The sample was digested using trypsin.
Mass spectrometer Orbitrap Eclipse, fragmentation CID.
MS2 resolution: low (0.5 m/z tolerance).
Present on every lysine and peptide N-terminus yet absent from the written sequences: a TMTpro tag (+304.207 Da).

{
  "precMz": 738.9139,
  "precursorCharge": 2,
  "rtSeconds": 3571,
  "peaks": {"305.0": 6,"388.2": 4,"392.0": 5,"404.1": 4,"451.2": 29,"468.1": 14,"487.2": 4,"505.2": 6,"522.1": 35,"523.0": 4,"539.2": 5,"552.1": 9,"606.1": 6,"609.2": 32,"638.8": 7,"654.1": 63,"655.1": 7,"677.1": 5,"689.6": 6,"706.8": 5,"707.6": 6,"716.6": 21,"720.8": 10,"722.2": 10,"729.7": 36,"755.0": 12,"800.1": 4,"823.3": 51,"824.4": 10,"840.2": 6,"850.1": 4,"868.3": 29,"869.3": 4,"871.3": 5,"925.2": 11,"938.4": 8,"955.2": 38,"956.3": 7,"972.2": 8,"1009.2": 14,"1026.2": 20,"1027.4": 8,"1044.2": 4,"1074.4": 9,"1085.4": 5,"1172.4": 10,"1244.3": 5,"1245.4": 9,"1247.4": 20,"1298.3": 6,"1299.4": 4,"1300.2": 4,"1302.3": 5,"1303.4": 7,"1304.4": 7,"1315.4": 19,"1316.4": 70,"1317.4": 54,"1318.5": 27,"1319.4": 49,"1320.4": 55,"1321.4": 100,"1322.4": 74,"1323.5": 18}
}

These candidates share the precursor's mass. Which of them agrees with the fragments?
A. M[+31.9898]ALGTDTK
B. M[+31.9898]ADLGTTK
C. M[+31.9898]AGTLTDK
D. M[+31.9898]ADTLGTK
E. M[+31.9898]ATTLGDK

Which one? D, M[+31.9898]ADTLGTK. Matched b and y fragment ions: 9 for A, 12 for B, 7 for C, 15 for D and 7 for E.

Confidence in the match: 90%
What each peak is: 451.2 [y1], 468.1 [b1], 505.2 [y7++], 539.2 [b2], 552.1 [y2], 609.2 [y3], 654.1 [b3], 655.1 [b3 13C], 722.2 [y4], 729.7 [parent-H2O++], 755.0 [b4], 823.3 [y5], 824.4 [y5 13C], 840.2 [a5], 850.1 [b5-H2O], 868.3 [b5], 869.3 [b5 13C], 925.2 [b6], 938.4 [y6], 1009.2 [y7], 1026.2 [b7], 1027.4 [b7 13C]